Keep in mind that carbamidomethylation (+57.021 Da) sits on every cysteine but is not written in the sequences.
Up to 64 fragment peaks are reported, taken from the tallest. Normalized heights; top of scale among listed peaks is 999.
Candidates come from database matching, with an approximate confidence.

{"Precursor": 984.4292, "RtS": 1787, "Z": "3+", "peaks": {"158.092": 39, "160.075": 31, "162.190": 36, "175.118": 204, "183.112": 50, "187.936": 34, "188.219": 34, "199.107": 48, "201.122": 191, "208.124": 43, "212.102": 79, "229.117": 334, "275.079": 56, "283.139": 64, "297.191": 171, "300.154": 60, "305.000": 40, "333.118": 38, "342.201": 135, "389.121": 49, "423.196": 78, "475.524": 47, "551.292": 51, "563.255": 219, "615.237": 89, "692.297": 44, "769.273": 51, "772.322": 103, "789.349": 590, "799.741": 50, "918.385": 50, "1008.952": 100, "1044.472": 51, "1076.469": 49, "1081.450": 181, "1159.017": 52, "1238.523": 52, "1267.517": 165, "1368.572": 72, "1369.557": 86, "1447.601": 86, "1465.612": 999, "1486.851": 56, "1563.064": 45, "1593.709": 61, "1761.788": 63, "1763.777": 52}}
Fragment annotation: {"y12": 1465.612, "y6": 789.349, "b2": 229.117, "y4": 563.255, "y1": 175.118, "a2": 201.122, "y8": 1081.450, "int. PAK": 297.191, "y10": 1267.517, "b3": 342.201, "y6-NH3": 772.322, "int. PEAW[+15.9949]D": 615.237, "y12-H2O": 1447.601, "int. GGP": 212.102, "y11": 1368.572, "int. GGPA": 283.139, "y15": 1761.788, "y13": 1593.709, "int. DIA": 300.154, "int. CN": 275.079, "y7": 918.385, "int. CNN": 389.121, "int. PT": 199.107, "y5": 692.297, "y1-NH3": 158.092}
Call: LDIACNNAGM[+15.9949]GGPAKPTGEYEPEAW[+15.9949]DR (likely, 70%)
Precursor neutral mass: 2950.266 Da

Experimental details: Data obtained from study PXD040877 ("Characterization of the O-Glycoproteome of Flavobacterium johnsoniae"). The sample material stems from Flavobacterium johnsoniae UW101. Recorded for this sample: strain: UW101; material: soluble fraction; extract: SDS-PAGE gel bands, trypsin digest. Protein cleavage by trypsin. Measured on Orbitrap Fusion Lumos.